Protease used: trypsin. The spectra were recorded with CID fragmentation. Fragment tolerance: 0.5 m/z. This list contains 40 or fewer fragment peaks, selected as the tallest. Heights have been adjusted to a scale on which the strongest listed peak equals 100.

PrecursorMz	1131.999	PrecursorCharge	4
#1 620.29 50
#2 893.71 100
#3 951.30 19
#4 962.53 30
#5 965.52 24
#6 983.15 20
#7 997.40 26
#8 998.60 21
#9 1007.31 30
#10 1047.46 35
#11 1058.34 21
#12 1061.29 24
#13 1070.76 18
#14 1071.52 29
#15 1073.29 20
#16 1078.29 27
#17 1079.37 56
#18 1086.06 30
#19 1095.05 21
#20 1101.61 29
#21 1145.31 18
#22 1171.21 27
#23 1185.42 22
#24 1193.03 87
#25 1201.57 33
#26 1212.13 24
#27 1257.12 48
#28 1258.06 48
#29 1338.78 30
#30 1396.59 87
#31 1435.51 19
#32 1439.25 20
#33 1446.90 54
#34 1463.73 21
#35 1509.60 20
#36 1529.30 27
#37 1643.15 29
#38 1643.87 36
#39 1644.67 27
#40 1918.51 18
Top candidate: TMGHQWYWSYEYTDYEDLC(cam)FDSYMIPTNDLKPGELR via the M+1 peak
Reliability: strong
Elemental formula: C205H283N47O64S3
Monoisotopic mass: 4522.9497 Da
Matched intensity: 28%
Bonds covered: 5 of 35
Precursor neutral mass: 4523.967 Da (M+1 peak)
Identified fragments:
  620.29 y11 2+
  1073.29 b8-NH3
  1078.29 y18 2+
  1185.42 b18 2+
  1193.03 y20 2+
  1257.12 y21 2+
  1338.78 y22 2+ or b20 2+
  1446.90 y24 2+
  1643.15 b25 2+